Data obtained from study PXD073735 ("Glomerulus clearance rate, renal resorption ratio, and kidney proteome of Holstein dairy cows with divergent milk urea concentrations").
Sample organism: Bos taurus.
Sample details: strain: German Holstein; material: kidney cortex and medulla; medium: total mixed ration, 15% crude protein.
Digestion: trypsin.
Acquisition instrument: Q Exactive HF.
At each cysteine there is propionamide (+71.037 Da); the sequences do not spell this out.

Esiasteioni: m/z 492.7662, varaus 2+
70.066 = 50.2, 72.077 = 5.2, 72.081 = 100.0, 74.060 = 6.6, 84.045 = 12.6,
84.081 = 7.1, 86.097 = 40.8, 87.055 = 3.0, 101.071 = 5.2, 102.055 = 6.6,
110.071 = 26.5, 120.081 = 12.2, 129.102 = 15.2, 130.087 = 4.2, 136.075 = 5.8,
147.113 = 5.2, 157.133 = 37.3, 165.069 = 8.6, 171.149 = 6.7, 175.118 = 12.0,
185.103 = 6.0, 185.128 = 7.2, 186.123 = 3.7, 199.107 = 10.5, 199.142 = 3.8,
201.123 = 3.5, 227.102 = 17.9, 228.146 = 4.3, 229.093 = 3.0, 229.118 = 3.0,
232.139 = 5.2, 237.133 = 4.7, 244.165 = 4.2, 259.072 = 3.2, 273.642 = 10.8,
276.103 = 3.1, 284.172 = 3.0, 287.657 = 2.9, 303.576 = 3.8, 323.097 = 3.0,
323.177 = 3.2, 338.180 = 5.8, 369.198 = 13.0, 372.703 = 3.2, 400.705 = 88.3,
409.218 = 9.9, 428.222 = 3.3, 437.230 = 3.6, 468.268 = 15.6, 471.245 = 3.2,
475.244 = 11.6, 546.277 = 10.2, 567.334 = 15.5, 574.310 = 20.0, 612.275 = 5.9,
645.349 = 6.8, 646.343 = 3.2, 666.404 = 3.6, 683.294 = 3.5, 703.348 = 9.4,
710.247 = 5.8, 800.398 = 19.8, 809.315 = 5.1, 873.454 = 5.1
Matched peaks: 72.081 is imm V | 400.705 is y6^2+ | 70.066 is imm P | 86.097 is imm L/I | 157.133 is a2 | 110.071 is imm H | 574.310 is y4 | 800.398 is y6 | 227.102 is PE internal | 84.045 is imm E-H2O | 175.118 is y1 | 475.244 is y3 | 199.107 is PE-CO internal | 703.348 is y5 | 185.128 is b2 | 102.055 is imm E | 338.180 is y2 | 136.075 is imm Y | 237.133 is VH internal | 201.123 is EV-CO internal | 229.118 is EV internal | 287.657 is y4^2+
First choice: ALPEVHYR
Estimated confidence: 0.99
Lower-ranked matches: none
Mods: none
Elemental formula: C45H69N13O12
Precursor error: -1.0 ppm
Share of listed intensity explained: 66%
Backbone bonds with an ion: 6 of 7
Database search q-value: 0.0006
Source protein: Galactose-1-phosphate uridylyltransferase (GALT, A0AAF6DM13)
Species: Bos taurus
Order not fixed by the main ion series: A1-L2